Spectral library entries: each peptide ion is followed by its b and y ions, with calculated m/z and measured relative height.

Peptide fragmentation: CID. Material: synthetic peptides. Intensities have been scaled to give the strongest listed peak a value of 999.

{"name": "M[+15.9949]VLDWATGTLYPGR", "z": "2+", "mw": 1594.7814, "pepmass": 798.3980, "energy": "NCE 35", "masses": [232.1404, 247.1111, 329.1932, 360.1952, 382.2085, 468.2509, 475.2221, 492.2565, 561.2905, 605.3406, 661.3014, 675.3461, 706.3882, 732.3385, 763.4097, 833.3862, 864.4574, 890.4077, 935.4945, 991.4553, 1104.5394, 1121.5739, 1236.6007, 1267.6028, 1349.6848, 1364.6555, 1421.6770, 1448.7533], "heights": [3, 35, 999, 84, 1, 1, 137, 944, 4, 203, 190, 23, 144, 251, 338, 176, 431, 82, 388, 101, 368, 198, 226, 881, 142, 15, 21, 21], "label": ["y2", "b2", "y3", "b3", "y7 2+", "y9 2+", "b4", "y4", "y10 2+", "y5", "b5", "y12 2+", "y6", "b6", "y7", "b7", "y8", "b8", "y9", "b9", "b10", "y10", "y11", "b11", "y12", "b12", "b13", "y13"]}

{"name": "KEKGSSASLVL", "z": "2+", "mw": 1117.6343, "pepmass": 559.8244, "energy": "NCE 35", "masses": [231.1703, 258.1448, 344.2544, 344.6848, 386.2398, 388.2009, 431.2556, 431.2864, 443.2613, 444.7429, 494.2771, 502.3235, 530.2933, 589.3555, 617.3253, 676.3876, 688.3624, 733.4091, 775.3945, 861.5040, 888.4785, 987.5469, 990.5466], "heights": [79, 15, 5, 5, 26, 11, 71, 71, 14, 232, 999, 2, 41, 3, 20, 2, 71, 5, 44, 21, 221, 33, 37], "label": ["y2", "b2", "y3", "b7 2+", "b3", "b8 2+", "y9 2+", "y4", "b4", "b9 2+", "b10 2+", "y5", "b5", "y6", "b6", "y7", "b7", "y8", "b8", "y9", "b9", "b10", "y10"]}

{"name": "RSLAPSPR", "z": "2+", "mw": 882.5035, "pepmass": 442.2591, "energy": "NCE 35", "masses": [175.1190, 214.6344, 244.1404, 263.1608, 264.1505, 272.1717, 320.6925, 355.2032, 357.2245, 359.2037, 364.2085, 428.2616, 456.2565, 525.3143, 527.2936, 612.3464, 640.3777, 709.3992, 727.4097], "heights": [543, 86, 385, 81, 55, 333, 120, 186, 213, 342, 245, 807, 374, 306, 339, 999, 479, 379, 307], "label": ["y1", "b4 2+", "b2", "b5 2+", "y5 2+", "y2", "y6 2+", "b7 2+", "b3", "y3", "y7 2+", "b4", "y4", "b5", "y5", "b6", "y6", "b7", "y7"]}

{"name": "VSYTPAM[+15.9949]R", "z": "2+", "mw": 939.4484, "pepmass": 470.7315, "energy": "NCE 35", "masses": [175.1190, 187.1077, 245.6257, 296.1496, 322.1544, 350.1711, 377.6812, 393.1915, 421.1973, 451.2187, 490.2442, 548.2715, 591.2919, 619.3086, 754.3552, 766.3440, 841.3873], "heights": [16, 205, 39, 3, 9, 80, 842, 17, 85, 468, 999, 14, 635, 5, 738, 13, 136], "label": ["y1", "b2", "y4 2+", "y5 2+", "y2", "b3", "y6 2+", "y3", "y7 2+", "b4", "y4", "b5", "y5", "b6", "y6", "b7", "y7"]}

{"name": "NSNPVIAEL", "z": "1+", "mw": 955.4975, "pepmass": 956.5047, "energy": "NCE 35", "masses": [316.1252, 413.1779, 445.2657, 512.2463, 544.3341, 625.3304, 641.3868, 696.3675, 755.4298, 825.4101, 842.4618], "heights": [20, 13, 15, 112, 6, 541, 531, 400, 75, 999, 7], "label": ["b3", "b4", "y4", "b5", "y5", "b6", "y6", "b7", "y7", "b8", "y8"]}

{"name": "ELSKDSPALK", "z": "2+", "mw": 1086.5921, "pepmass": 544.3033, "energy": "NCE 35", "masses": [243.1339, 258.1630, 260.1969, 287.1476, 330.1660, 331.2340, 379.1900, 379.7240, 414.7085, 423.2400, 428.2867, 458.2609, 471.2505, 479.7820, 515.3188, 573.2878, 630.3457, 660.3199, 757.3727, 758.4407, 828.4098, 845.4727, 941.4938, 958.5568], "heights": [199, 29, 161, 12, 51, 51, 49, 117, 128, 904, 288, 200, 51, 643, 777, 247, 617, 103, 48, 189, 143, 999, 436, 106], "label": ["b2", "y5 2+", "y2", "b5 2+", "b3", "y3", "b7 2+", "y7 2+", "b8 2+", "y8 2+", "y4", "b4", "b9 2+", "y9 2+", "y5", "b5", "y6", "b6", "b7", "y7", "b8", "y8", "b9", "y9"]}

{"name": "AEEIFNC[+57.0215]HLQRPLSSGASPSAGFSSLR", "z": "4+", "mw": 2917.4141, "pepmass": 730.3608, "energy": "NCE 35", "masses": [288.2030, 305.1714, 330.1296, 333.6821, 369.2007, 375.2350, 443.2137, 461.2431, 462.2671, 499.2419, 501.2109, 504.7591, 540.2776, 559.6287, 565.9472, 568.7884, 590.2820, 602.3149, 609.3355, 612.3044, 613.9651, 637.6441, 666.3569, 666.6548, 685.6959, 699.0057, 699.8328, 704.3250, 712.3624, 737.3940, 748.3592, 760.8888, 770.7026, 777.0537, 804.9012, 819.7254, 824.4261, 848.4172, 848.7360, 863.7712, 864.3557, 891.9332, 902.9686, 920.4440, 921.4789, 949.7996, 955.9625, 959.5107, 999.4785, 1001.4146, 1008.5109, 1048.0049, 1079.5480, 1091.5209, 1108.0554, 1114.4987, 1127.0394, 1136.5695, 1155.5502, 1223.6014, 1242.5571, 1398.6583, 1495.7111], "heights": [11, 15, 19, 2, 11, 56, 21, 383, 224, 7, 3, 67, 10, 18, 9, 7, 11, 11, 144, 11, 19, 86, 637, 637, 67, 88, 50, 41, 212, 90, 14, 8, 296, 12, 27, 142, 100, 9, 138, 11, 36, 17, 22, 40, 149, 2, 284, 4, 999, 92, 16, 28, 4, 51, 2, 2, 24, 5, 87, 1, 3, 2, 1], "label": ["y2", "y5 2+", "b3", "y6 2+", "y7 2+", "y3", "b4", "y9 2+", "y4", "b12 3+", "b8 2+", "y10 2+", "y11 2+", "y17 3+", "b14 3+", "y12 2+", "b5", "y18 3+", "y5", "y13 2+", "b16 3+", "b17 3+", "y6", "b18 3+", "y20 3+", "b19 3+", "b11 2+", "b6", "y15 2+", "y7", "b12 2+", "y16 2+", "b22 3+", "y22 3+", "b13 2+", "b23 3+", "y8", "b14 2+", "b24 3+", "y24 3+", "b7", "b15 2+", "y18 2+", "b16 2+", "y9", "y26 3+", "b17 2+", "y19 2+", "b18 2+", "b8", "y10", "b19 2+", "y11", "b20 2+", "y21 2+", "b9", "b21 2+", "y12", "b22 2+", "y13", "b10", "b11", "b12"]}

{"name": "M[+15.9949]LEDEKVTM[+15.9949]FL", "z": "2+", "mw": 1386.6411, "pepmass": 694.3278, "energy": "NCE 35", "masses": [261.1267, 279.1703, 377.7120, 390.1693, 426.2057, 431.2048, 442.2333, 481.7286, 505.1963, 527.2534, 555.2463, 564.2681, 626.3218, 628.7805, 634.2389, 754.4167, 762.3339, 861.4022, 883.4594, 962.4500, 998.4863, 1109.4854, 1127.5289, 1240.6129, 1256.5537], "heights": [160, 290, 3, 196, 145, 2, 2, 5, 121, 231, 333, 14, 95, 999, 281, 152, 108, 334, 131, 235, 312, 627, 312, 14, 20], "label": ["b2", "y2", "y6 2+", "b3", "y3", "b7 2+", "y7 2+", "b8 2+", "b4", "y4", "b9 2+", "y9 2+", "y5", "b10 2+", "b5", "y6", "b6", "b7", "y7", "b8", "y8", "b9", "y9", "y10", "b10"]}

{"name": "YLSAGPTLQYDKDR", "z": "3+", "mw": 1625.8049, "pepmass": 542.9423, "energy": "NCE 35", "masses": [175.1190, 209.6241, 267.1375, 277.1547, 290.1459, 348.6692, 364.1867, 412.6985, 418.2408, 435.2238, 469.2405, 492.2453, 568.2908, 589.2980, 596.8015, 632.3200, 675.8361, 690.3457, 696.3311, 726.8539, 732.3781, 803.4298, 824.3897, 931.4883, 937.4738, 1038.5215, 1135.5742, 1192.5957, 1209.5786, 1350.6648], "heights": [2, 1, 1, 105, 1, 1, 13, 2, 5, 4, 1, 7, 21, 1, 54, 33, 999, 1, 2, 3, 30, 1, 1, 1, 1, 1, 1, 1, 1, 1], "label": ["y1", "y3 2+", "y4 2+", "b2", "y2", "y5 2+", "b3", "y6 2+", "y3", "b4", "y7 2+", "b5", "y9 2+", "b6", "y10 2+", "y11 2+", "y12 2+", "b7", "y5", "b13 2+", "y13 2+", "b8", "y6", "b9", "y7", "y8", "y9", "y10", "b11", "y12"]}